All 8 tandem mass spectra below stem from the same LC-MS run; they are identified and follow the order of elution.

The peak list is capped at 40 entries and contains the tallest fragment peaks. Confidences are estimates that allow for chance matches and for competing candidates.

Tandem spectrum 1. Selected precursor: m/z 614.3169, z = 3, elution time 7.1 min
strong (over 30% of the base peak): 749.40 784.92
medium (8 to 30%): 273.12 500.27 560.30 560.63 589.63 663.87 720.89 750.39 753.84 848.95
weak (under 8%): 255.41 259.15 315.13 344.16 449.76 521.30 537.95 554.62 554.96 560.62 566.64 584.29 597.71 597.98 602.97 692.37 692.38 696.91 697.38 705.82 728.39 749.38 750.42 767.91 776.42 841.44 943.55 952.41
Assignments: [(663.87, "y11^2"), (692.38, "y12^2 +G"), (720.89, "y13^2 +G"), (749.40, "y14^2 +G"), (784.92, "y15^2 +A"), (848.95, "y16^2 +Q"), (273.12, "b3 +GSQ")]
Best candidate: GSQAGGGMSSFKTRVKSR, 90%
Mods: none
Theoretical neutral mass: 1839.9374 Da
Precursor error: -4.6 ppm
Residues the ladder does not order: G1-S2, M8-R18

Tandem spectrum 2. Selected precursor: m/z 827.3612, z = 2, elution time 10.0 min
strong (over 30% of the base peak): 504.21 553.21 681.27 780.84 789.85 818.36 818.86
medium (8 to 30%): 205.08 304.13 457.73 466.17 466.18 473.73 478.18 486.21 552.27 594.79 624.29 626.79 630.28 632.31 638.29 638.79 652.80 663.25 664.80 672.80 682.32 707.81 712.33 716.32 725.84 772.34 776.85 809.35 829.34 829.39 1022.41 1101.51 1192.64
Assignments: [(205.08, "y2 +EG"), (466.18, "y5 +SSS"), (553.21, "y6 +S"), (681.27, "y7 +Q"), (1022.41, "y10 +GHF"), (504.21, "b5"), (632.31, "b6 +K"), (1101.51, "b10"), (638.29, "b12^2 +SS"), (789.85, "b15^2 +SSE"), (663.25, "y7-H2O"), (652.80, "y13-H2O^2"), (809.35, "b8-NH3"), (672.80, "b13-H2O^2"), (716.32, "b14-H2O^2"), (780.84, "b15-H2O^2"), (304.13, "a3"), (818.36, "precursor-H2O^2"), (818.86, "precursor-NH3^2"), (638.79, "b12^2 iso1")]
Best candidate: (pyro)-QYGATKGHFQSSSSEG, 99%
Mods: cyclisation to pyroglutamate on the N-terminus
Theoretical neutral mass: 1652.7067 Da
Precursor error: +0.7 ppm
Residues the ladder does not order: Q1-T5, G7-F9

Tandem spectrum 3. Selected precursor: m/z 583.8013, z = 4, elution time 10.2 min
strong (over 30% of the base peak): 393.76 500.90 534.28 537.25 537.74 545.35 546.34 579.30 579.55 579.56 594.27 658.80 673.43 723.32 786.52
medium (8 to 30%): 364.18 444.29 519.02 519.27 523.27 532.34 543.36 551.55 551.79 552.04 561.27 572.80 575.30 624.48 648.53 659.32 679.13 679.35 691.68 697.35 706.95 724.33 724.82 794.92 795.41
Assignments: [(545.35, "y4"), (673.43, "y5 +K"), (786.52, "y6 +I"), (393.76, "y6^2"), (444.29, "y7^2 +T"), (794.92, "y13^2"), (537.25, "b10^2"), (594.27, "b11^2 +N"), (658.80, "b12^2 +E"), (723.32, "b13^2 +E"), (679.35, "y11-NH3^2"), (364.18, "b7-NH3^2"), (579.30, "precursor-H2O^4"), (579.55, "precursor-NH3^4")]
Best candidate: RGETSGRVDDNEETIKKRLE, 90%
Mods: none
Theoretical neutral mass: 2331.1779 Da
Precursor error: -0.8 ppm
Residues the ladder does not order: R1-R7, V8-D10, K17-E20

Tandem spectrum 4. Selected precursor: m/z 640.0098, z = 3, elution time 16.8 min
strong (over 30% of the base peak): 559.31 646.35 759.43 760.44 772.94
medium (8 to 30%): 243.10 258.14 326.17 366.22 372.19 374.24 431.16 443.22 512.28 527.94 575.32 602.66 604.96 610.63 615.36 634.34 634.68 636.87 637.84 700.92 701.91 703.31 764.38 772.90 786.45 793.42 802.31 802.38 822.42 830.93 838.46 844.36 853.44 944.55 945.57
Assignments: [(374.24, "y3 +VQK"), (575.32, "y5 +SN"), (646.35, "y6 +A"), (759.43, "y7 +I"), (944.55, "y9 +GK"), (636.87, "y13^2"), (700.92, "y14^2 +K"), (772.94, "y16^2 +GS"), (838.46, "y17^2 +M"), (559.31, "y17^3"), (243.10, "b2 +(ac)-AE"), (431.16, "b4 +MG"), (703.31, "b7 +SKG"), (802.38, "b8 +V"), (772.90, "b16^2"), (822.42, "b17^2 +V"), (258.14, "y2-NH3"), (764.38, "b16-NH3^2"), (634.34, "precursor-NH3^3"), (372.19, "internal ASNV"), (634.68, "precursor-NH3^3 iso1")]
Best candidate: (ac)-AEMGSKGVTAGKIASNVQK, 99%
Mods: acetylation on the N-terminus
Theoretical neutral mass: 1916.9990 Da
Precursor error: +4.5 ppm
Residues the ladder does not order: A1-E2, T9-A10, G11-K12, S15-N16, Q18-K19

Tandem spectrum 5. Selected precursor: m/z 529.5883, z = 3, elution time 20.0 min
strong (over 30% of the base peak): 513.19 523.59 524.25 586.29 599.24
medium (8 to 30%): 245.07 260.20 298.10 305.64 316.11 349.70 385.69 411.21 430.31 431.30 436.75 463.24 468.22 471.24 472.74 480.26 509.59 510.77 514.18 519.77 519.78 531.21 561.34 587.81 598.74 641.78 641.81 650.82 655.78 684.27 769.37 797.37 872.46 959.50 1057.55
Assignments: [(260.20, "y2 +KI"), (430.31, "y4 +GI"), (561.34, "y5 +M"), (349.70, "y6^2 +H"), (872.46, "y8 +SS"), (959.50, "y9 +S"), (480.26, "y9^2"), (586.29, "y11^2 +DP"), (650.82, "y12^2 +E"), (531.21, "b5"), (471.24, "y9-H2O^2"), (519.77, "y10-H2O^2"), (641.81, "y12-H2O^2"), (513.19, "b5-H2O"), (514.18, "b5-NH3"), (598.74, "b12-H2O^2"), (599.24, "b12-NH3^2"), (655.78, "b13-NH3^2"), (523.59, "precursor-H2O^3"), (298.10, "internal AED-H2O"), (316.11, "internal AED")]
Best candidate: QSAEDPSSSHMGIKI, 99%
Mods: none
Theoretical neutral mass: 1585.7406 Da
Precursor error: +1.5 ppm
Residues the ladder does not order: Q1-A3, G12-I13, K14-I15

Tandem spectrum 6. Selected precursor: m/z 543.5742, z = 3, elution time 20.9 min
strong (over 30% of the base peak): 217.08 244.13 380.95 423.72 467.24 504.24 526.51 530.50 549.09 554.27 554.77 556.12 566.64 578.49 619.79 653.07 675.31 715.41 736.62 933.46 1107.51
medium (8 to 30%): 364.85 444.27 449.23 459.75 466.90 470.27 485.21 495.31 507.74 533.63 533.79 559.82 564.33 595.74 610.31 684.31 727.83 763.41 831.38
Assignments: [(423.72, "y8^2"), (933.46, "y9 +S"), (467.24, "y9^2"), (554.27, "y11^2 +SS"), (619.79, "y12^2 +M"), (684.31, "y13^2 +E"), (727.83, "y14^2 +S"), (675.31, "y13-H2O^2"), (554.77, "y11^2 iso1")]
Best candidate: SSSEMSSSGGHFGLKM, 90%
Mods: none
Theoretical neutral mass: 1627.6970 Da
Precursor error: +2.3 ppm
Residues the ladder does not order: G9-M16

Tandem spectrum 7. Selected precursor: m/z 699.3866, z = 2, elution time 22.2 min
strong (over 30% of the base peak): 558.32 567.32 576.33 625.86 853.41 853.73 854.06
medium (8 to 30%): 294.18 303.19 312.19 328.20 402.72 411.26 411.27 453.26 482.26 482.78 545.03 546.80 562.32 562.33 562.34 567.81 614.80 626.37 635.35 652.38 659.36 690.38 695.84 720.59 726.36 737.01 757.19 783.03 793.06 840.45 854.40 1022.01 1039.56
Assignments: [(558.32, "y5"), (659.36, "y6 +T"), (635.35, "y12^2"), (328.20, "b3 +QKA"), (652.38, "b6 +PQV"), (840.45, "b8 +ST"), (576.33, "b11^2 +PTL"), (625.86, "b12^2 +V"), (567.32, "b11-H2O^2"), (567.81, "b11-NH3^2"), (690.38, "precursor-H2O^2"), (294.18, "internal PTL-H2O"), (312.19, "internal PTL"), (411.26, "internal PTLV")]
Best candidate: QKAPQVSTPTLVE, 99%
Mods: none
Theoretical neutral mass: 1396.7562 Da
Precursor error: +1.8 ppm
Residues the ladder does not order: K2-A3, P4-V6, P9-L11

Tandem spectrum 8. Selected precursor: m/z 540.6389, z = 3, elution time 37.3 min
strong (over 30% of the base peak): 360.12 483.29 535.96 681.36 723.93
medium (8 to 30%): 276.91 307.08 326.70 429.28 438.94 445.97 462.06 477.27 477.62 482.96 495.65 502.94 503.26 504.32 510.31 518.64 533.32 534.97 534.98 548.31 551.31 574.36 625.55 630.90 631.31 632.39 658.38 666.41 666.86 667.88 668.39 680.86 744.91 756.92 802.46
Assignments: [(504.32, "y4"), (510.31, "y8^2"), (574.36, "y9^2 +K"), (630.90, "y10^2 +I"), (666.41, "y11^2 +A"), (723.93, "y12^2 +D"), (482.96, "y12^3"), (360.12, "b3 +(ac)-MDA"), (680.86, "b11^2"), (744.91, "b12^2 +K"), (534.97, "precursor-NH3^3"), (483.29, "y12^3 iso1")]
Best candidate: (ac)-MDAIKKKMQMLKL, 99%
Mods: acetylation on the N-terminus
Theoretical neutral mass: 1618.8973 Da
Precursor error: -1.5 ppm
Residues the ladder does not order: K6-Q9, M10-L11

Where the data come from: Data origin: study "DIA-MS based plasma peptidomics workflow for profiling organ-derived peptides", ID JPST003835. Derived from Mus musculus. Digestion enzyme: none used. Data were collected on timsTOF HT.